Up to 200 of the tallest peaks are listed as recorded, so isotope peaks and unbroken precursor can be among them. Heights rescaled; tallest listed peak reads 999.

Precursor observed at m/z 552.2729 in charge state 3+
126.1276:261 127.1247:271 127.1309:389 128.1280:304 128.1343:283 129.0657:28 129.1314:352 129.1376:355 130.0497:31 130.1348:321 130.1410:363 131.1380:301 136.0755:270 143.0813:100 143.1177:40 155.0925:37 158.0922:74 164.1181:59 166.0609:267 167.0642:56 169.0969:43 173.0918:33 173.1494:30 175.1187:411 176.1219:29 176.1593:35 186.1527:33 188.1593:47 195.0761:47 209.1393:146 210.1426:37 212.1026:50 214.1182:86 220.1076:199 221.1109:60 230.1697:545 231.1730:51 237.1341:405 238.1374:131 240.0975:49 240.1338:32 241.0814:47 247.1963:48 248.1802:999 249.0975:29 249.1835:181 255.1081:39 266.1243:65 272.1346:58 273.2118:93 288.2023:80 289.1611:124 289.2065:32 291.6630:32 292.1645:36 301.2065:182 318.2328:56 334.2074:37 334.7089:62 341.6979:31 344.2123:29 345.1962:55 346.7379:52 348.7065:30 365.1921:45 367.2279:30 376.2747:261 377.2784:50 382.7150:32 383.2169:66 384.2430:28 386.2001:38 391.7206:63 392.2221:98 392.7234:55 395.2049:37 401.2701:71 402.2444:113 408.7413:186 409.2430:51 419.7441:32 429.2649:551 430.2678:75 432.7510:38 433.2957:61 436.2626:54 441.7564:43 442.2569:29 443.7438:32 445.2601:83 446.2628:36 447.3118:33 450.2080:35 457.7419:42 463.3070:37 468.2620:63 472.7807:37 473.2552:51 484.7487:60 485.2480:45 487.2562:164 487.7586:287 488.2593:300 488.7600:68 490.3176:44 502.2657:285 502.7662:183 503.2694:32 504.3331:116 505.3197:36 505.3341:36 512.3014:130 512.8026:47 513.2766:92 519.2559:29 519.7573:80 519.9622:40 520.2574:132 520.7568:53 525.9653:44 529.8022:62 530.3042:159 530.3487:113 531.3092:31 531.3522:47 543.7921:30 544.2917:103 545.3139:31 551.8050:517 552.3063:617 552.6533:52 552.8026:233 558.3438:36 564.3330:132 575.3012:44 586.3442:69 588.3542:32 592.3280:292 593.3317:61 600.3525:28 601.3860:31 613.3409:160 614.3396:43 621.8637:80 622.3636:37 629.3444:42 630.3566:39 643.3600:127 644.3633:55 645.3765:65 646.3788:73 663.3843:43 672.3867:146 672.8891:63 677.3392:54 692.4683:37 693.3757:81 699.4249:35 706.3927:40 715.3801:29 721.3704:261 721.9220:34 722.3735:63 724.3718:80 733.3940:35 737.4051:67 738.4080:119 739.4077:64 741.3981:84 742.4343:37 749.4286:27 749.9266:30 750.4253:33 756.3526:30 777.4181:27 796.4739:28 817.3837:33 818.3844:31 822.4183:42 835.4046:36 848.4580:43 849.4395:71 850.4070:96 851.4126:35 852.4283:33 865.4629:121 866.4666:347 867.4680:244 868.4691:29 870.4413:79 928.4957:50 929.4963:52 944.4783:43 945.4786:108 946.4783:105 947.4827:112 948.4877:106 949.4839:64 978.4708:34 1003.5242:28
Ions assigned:
| m/z | ion |
|---|---|
| 175.1187 | y1 +R |
| 289.1611 | y2 +N |
| 402.2444 | y3 +I |
| 530.3042 | y4 +Q |
| 677.3392 | y5 +M[+15.9949] |
| 301.2065 | b1 +[+229.1629]-A |
| 429.2649 | b2 +Q |
| 592.3280 | b3 +Y |
| 721.3704 | b4 +E |
| 850.4070 | b5 +E |
| 978.4708 | b6 +Q |
| 158.0922 | y1-NH3 |
| 272.1346 | y2-NH3 |
| 513.2766 | y4-NH3 |
| 613.3409 | y5-CH4SO |
| 741.3981 | y6-CH4SO |
| 870.4413 | y7-CH4SO |
| 575.3012 | b3-NH3 |
| 273.2118 | a1 |
| 401.2701 | a2 |
| 564.3330 | a3 |
| 693.3757 | a4 |
| 822.4183 | a5 |
| 136.0755 | imm. Y |
| 230.1697 | cleaved tag |
| 126.1276 | tag reporter |
| 127.1247 | tag reporter |
| 127.1309 | tag reporter |
| 128.1280 | tag reporter |
| 128.1343 | tag reporter |
| 129.1314 | tag reporter |
| 129.1376 | tag reporter |
| 130.1348 | tag reporter |
| 130.1410 | tag reporter |
| 131.1380 | tag reporter |
| 176.1219 | y1 isotope |
| 231.1730 | cleaved tag isotope |
| 430.2678 | b2 isotope |
| 531.3092 | y4 isotope |
| 593.3317 | b3 isotope |
| 614.3396 | y5-CH4SO isotope |
| 722.3735 | b4 isotope |
| 851.4126 | b5 isotope |
Rank 1: [+229.1629]-AQYEEQM[+15.9949]QINR
Probability correct: 99%
Molecular formula: C66[13C]4H112N19[15N]O24S; Monoisotopic mass: 1653.7984 Da; Explained intensity: 37%; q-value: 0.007; From protein: Lamin Dm0 (Lam, P08928); Protein's organism: Drosophila melanogaster; Measured neutral mass: 1653.797 Da; Stretches of unproven order: none

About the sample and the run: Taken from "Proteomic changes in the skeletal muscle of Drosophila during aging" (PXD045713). The sample was prepared from Drosophila melanogaster. Experimental condition: run type: fraction series; strain: w1118; material: thorax (skeletal muscle), male; mixed conditions: age 1 week and 8 weeks; fraction: 2. Proteins were digested with trypsin. Recorded with HCD fragmentation (instrument: Orbitrap Fusion).